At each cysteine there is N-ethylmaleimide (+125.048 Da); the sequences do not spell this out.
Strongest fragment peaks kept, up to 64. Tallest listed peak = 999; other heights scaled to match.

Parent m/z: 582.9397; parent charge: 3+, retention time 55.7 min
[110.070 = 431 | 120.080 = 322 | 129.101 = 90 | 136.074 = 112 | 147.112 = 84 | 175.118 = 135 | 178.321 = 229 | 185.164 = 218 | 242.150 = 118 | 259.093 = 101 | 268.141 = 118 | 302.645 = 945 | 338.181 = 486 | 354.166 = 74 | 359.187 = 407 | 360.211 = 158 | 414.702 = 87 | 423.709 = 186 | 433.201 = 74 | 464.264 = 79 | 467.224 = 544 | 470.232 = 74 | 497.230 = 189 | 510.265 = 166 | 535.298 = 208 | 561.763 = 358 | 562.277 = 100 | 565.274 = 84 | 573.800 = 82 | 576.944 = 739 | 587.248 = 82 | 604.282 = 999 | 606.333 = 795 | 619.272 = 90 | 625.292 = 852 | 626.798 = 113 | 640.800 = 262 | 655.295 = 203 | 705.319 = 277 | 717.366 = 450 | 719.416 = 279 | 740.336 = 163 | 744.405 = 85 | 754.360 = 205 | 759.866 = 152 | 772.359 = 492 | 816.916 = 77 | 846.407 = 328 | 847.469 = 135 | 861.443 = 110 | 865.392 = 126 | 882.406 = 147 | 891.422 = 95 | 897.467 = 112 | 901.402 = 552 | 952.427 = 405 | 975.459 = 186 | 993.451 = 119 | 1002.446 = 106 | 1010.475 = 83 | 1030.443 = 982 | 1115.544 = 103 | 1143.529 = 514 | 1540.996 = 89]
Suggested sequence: [Gln->pyro-Glu]-QRIEDFEELHEYR
Estimated confidence: 99%
Other contenders: none
Modifications: cyclisation to pyroglutamate on the N-terminus
Chemical formula: C77H111N21O26
Error: -2.1 ppm
Matched intensity: 64%
Measured neutral mass: 1745.797 Da
Residues whose order the peaks leave open: Q1-R2, I3-E4
Peaks accounted for:
175.118	y1
338.181	y2
467.224	y3
604.282	y4
302.645	y4++
717.366	y5
359.187	y5++
846.407	y6
423.709	y6++
975.459	y7
561.763	y8++
619.272	y9++
740.336	y11++
268.141	b2
510.265	b4
625.292	b5
772.359	b6
901.402	b7
1030.443	b8
1143.529	b9
640.800	b10++
705.319	b11++
414.702	y6-H2O++
1002.446	a8
259.093	internal EE
110.070	immonium H
120.080	immonium F
136.074	immonium Y

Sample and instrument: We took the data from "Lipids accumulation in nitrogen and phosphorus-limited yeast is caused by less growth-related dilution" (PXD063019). Species in the dataset: Yarrowia lipolytica and Rhodotorula toruloides. Sample conditions: strain: IFO0880; material: cells; method: label-free data-dependent acquisition, Orbitrap Fusion Lumos. The peptides come from proteins digested with trypsin. Frag. method: HCD.